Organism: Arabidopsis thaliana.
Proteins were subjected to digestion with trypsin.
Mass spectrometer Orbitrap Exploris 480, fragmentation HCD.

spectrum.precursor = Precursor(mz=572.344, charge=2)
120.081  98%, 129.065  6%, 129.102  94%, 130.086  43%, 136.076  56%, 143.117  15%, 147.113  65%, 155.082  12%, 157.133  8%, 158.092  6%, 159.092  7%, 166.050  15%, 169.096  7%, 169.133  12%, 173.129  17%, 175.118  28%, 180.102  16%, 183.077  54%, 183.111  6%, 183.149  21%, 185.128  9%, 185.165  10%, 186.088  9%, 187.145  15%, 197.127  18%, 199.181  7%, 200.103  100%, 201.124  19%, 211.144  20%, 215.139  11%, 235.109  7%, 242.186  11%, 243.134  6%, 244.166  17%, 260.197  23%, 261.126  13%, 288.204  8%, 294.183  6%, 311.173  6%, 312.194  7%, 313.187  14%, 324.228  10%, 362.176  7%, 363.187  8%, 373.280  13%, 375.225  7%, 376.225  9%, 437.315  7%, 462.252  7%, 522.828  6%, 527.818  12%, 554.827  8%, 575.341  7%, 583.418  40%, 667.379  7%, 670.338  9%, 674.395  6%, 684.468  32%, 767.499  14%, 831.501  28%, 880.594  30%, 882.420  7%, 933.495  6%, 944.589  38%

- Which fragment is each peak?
  129.102 y1-H2O, 130.086 y1-NH3, 147.113 y1, 183.077 b2-NH3, 200.103 b2, 242.186 y2-H2O, 260.197 y2, 294.183 internal-TPL-H2O, 312.194 internal-TPL, 313.187 b3, 324.228 internal-PLL, 362.176 internal-LM[Oxidation]T, 373.280 y3, 437.315 internal-PLLL, 527.818 y9-H2O 2+, 583.418 y5, 684.468 y6, 767.499 y7-CH4SO, 831.501 y7, 944.589 y8

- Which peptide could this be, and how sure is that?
  1. AQLM[Oxidation]TPLLLK	0.99
Probably mixed in: KDPLESIDSGVLVSEK, 3+, precursor 572.64. Ions: 363.187 y3, 575.341 y5, 670.338 b6, 933.495 y9